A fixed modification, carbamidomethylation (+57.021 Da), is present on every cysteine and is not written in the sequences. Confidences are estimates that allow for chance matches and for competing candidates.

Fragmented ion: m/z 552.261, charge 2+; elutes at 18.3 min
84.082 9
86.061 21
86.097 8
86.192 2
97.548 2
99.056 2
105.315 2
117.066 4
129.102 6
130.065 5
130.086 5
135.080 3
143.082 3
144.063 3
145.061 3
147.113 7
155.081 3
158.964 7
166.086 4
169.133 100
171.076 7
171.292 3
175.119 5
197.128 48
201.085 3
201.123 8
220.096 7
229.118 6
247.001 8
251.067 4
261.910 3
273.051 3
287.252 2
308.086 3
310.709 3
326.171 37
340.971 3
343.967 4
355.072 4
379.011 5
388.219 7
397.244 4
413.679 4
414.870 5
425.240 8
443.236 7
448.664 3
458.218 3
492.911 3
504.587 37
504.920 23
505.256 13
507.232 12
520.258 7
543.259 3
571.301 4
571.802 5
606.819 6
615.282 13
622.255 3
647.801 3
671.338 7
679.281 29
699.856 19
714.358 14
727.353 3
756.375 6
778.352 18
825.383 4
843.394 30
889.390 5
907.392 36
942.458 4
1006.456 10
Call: PVEVGDGM(ox)QR
Est. probability: 99%
Close rivals: none found
Elemental formula: C44H74N14O17S; Calculated monoisotopic mass: 1102.5077 Da; Matched intensity: 54%; Backbone bonds with an ion: 7 of 9; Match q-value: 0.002; From protein: Inter alpha-trypsin inhibitor, heavy chain 4 (Itih4, A6X935); Location: 608-617; Organism: Mus musculus; Precursor neutral mass: 1102.507 Da; Order taken from the database: G7-Q9
Labelled peaks:
a2 169.133
y1 175.119
b2 197.128
int(VE-CO) 201.123
int(VE) 229.118
b3 326.171
a4 397.244
b4 425.240
y4-CH4SO 443.236
y4 507.232
p-CH4SO 2+ 520.258
p-H2O 2+ 543.259
y6-CH4SO 615.282
y5 622.255
y6 679.281
y7 778.352
y8-CH4SO 843.394
y8-H2O 889.390
y8 907.392
y9-CH4SO 942.458
y9 1006.456

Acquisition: Organism: Mus musculus. Recorded for this sample: material: cerebrospinal fluid; extract: ENRICH-iST bead enrichment. Peptides were generated by digestion with trypsin. Instrument of acquisition: Q Exactive.